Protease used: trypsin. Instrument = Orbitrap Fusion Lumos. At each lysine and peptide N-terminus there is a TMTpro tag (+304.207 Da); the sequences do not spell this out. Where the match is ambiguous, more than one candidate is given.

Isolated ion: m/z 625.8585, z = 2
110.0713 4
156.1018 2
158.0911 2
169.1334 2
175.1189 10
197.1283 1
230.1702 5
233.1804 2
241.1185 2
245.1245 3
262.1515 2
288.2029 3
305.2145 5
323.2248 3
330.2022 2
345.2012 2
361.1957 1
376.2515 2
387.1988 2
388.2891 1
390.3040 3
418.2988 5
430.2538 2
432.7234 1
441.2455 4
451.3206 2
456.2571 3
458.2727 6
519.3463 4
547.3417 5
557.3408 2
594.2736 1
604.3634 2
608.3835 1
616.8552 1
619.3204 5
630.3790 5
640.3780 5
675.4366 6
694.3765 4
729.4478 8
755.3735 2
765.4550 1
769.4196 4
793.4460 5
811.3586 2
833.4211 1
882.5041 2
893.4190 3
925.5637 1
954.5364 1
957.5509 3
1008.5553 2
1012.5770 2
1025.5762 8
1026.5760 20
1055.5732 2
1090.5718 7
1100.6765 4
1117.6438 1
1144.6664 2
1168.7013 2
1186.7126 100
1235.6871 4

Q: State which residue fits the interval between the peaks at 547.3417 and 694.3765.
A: For a gap of 147.0348, the match is methionine (M) with oxidation, with residue mass 147.0354.

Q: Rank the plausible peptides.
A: LEM(+15.99)VPVSR - confident

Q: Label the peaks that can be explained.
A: y1 175.1189 | y2 262.1515 | y4 458.2727 | y5 557.3408 | y7 833.4211 | b1 418.2988 | b2 547.3417 | b3 694.3765 | b4 793.4460 | y1-NH3 158.0911 | y2-NH3 245.1245 | y4-NH3 441.2455 | y6-CH4SO 640.3780 | y7-CH4SO 769.4196 | b3-CH4SO 630.3790 | b4-CH4SO 729.4478 | b6-CH4SO 925.5637 | a1 390.3040 | a2 519.3463 | a4 765.4550 | prec-H2O^2 616.8552 | cleaved tag 305.2145

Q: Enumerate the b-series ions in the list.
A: b1, b2, b3 and b4.

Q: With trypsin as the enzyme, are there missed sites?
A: No site was missed.

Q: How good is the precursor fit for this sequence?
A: Error 0.0 ppm vs. calculated m/z 625.8585.